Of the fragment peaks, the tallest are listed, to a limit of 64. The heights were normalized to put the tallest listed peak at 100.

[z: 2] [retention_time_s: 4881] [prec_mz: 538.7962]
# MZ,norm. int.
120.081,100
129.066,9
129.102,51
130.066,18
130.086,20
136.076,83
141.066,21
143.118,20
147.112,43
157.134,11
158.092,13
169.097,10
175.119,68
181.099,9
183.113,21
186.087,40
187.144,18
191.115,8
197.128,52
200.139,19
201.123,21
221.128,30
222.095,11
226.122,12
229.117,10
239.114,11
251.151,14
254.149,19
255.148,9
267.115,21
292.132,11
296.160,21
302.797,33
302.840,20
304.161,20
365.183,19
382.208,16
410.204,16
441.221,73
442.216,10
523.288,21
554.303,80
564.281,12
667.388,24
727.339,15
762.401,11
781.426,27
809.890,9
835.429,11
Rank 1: [Gln->pyro-Glu]-QIANLLHER - 0.99
Mods: cyclisation to pyroglutamate on the N-terminus | Matched intensity: 36% | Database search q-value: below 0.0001 | Measured neutral mass: 1075.578 Da
What each peak is: {"158.092": "y1-NH3", "175.119": "y1", "197.128": "a2", "296.160": "b3", "304.161": "y2", "382.208": "y6-H2O^2+", "410.204": "b4", "441.221": "y3", "523.288": "b5", "554.303": "y4", "667.388": "y5", "781.426": "y6", "835.429": "y7-NH3"}

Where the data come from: The study covers Candida albicans and Proteus mirabilis HI4320. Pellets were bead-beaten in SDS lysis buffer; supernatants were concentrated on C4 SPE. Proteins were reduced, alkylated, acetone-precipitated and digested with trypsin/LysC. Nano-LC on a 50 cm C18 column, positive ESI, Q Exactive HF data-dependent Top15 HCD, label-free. The sample: strain: HI4320; medium: KBM cell culture medium; treatment: none (unconditioned medium); time: 5 h. The proteins were cleaved with trypsin. Instrument used: Q Exactive HF.